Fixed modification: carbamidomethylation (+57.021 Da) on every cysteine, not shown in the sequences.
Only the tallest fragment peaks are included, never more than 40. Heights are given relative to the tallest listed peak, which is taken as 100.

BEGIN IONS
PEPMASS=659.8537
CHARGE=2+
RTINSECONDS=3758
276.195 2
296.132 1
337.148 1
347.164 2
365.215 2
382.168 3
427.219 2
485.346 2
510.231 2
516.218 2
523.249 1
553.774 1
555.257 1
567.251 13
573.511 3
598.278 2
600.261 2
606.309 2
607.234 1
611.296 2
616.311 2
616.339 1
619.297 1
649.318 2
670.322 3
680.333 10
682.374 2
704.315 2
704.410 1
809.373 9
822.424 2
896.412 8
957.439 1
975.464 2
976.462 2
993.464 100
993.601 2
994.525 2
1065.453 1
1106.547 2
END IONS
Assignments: 347.16 = y3 +GDR | 510.23 = y4 +Y | 567.25 = y5 +G | 680.33 = y6 +L | 809.37 = y7 +E | 896.41 = y8 +S | 993.46 = y9 +P | 1106.55 = y10 +I | 553.77 = y10++ | 975.46 = y9-H2O | 427.22 = internal IPSE | 976.46 = y9-H2O 13C
Best candidate: LVIPSELGYGDR
Reliability: 0.99
Mods: none; Precursor mass error: -0.0 ppm; Share of listed intensity explained: 76%; Cleavages seen: 8 of 11; Observed mass: 1317.693 Da; Residues whose order the peaks leave open: L1-V2, G10-R12

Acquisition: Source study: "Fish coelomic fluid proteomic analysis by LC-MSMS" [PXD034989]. The digesting enzyme was trypsin. MS/MS acquired on timsTOF Pro.